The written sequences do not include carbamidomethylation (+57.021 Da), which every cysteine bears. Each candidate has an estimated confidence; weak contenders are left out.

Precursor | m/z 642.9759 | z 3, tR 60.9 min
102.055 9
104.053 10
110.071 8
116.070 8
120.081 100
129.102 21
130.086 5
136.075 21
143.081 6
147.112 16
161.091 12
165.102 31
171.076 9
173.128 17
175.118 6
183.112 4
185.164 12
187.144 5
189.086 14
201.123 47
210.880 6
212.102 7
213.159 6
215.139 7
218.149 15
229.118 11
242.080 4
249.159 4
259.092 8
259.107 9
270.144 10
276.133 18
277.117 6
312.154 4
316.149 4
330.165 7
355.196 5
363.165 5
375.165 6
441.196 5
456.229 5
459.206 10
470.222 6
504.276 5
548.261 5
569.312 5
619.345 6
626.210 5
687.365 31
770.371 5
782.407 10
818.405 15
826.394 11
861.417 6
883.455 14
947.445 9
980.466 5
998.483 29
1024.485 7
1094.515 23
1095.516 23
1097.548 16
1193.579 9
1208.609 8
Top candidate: FQSLEEVFEMPEKDAK [99%]
Molecular formula: C86H131N19O29S; Precursor mass error: -1.1 ppm; Intensity explained: 57%; Backbone bonds with an ion: 9 of 15; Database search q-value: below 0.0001; Protein match: Bifunctional arginine demethylase and lysyl-hydroxylase psr-1-like (LOC116304513, A0A6P8ISG0); Protein positions: 194-209; Measured neutral mass: 1925.906 Da
Fragment annotation: 102.055 [immonium E]; 104.053 [immonium M]; 120.081 [immonium F]; 129.102 [y1-H2O]; 130.086 [y1-NH3]; 147.112 [y1]; 201.123 [y2-NH3]; 218.149 [y2]; 229.118 [int EV]; 259.092 [int EE]; 259.107 [b2-NH3]; 276.133 [b2]; 277.117 [int FE]; 312.154 [int SLE-H2O]; 316.149 [y3-NH3]; 330.165 [int SLE]; 355.196 [int PEK]; 363.165 [b3]; 459.206 [int SLEE]; 470.222 [int PEKD]; 687.365 [y6]; 818.405 [y7]; 826.394 [y14++]; 947.445 [y8]; 980.466 [b8]; 1094.515 [y9]; 1095.516 [y9 isotope]; 1193.579 [y10]

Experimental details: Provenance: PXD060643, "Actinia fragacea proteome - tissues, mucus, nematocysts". Material from Actinia fragacea was analysed. Sample details: material: nematocysts; extract: SDT buffer protein extract, trypsin digest. The enzyme used for digestion was trypsin. The data come from Q Exactive HF.